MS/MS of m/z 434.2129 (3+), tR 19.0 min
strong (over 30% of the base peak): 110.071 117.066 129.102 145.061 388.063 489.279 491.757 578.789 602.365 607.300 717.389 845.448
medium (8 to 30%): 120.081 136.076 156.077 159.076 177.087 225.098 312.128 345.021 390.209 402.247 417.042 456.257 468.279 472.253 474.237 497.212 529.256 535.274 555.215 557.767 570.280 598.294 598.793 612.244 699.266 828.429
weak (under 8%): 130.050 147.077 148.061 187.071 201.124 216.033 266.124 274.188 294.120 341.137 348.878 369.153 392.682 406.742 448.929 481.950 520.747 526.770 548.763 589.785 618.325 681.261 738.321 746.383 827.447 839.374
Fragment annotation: 274.188: y2, 402.247: y3, 489.279: y4, 602.365: y5, 717.389: y6, 845.448: y7, 491.757: y8++, 535.274: y9++, 578.789: y10++, 607.300: y11++, 145.061: b2, 699.266: b7, 472.253: y4-NH3, 828.429: y7-NH3, 570.280: y10-NH3++, 598.294: y11-H2O++, 598.793: y11-NH3++, 681.261: b7-H2O, 341.137: b7-H2O++, 117.066: a2, 201.124: int LS, 225.098: int SH, 266.124: int HQ, 294.120: int SSH-H2O, 312.128: int SSH, 369.153: int GSSH, 110.071: Imm-H
Ranking: {"SGSSHQDLSQRV": "confident, 99%"}
PTMs: none | Elemental formula: C51H85N19O21 | Precursor error: +0.1 ppm | Intensity explained: 63% | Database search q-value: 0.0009 | Taxon: Homo sapiens | Precursor neutral mass: 1299.617 Da | Order taken from the database: R11-V12

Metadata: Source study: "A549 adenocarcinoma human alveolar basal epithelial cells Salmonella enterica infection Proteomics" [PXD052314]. Organisms in this study: Escherichia coli and Homo sapiens. A549 cells infected with Salmonella enterica; MAPP proteasome-peptide isolation, proteasome pull-down and whole-cell extract; trypsin digestion for shotgun; label-free LC-MS/MS on Orbitrap Exploris 480. Sample conditions: strain: A549; material: cells. The experiment did not involve protease digestion of the sample. Peptides were fragmented with HCD and the spectra were recorded on Orbitrap Exploris 480.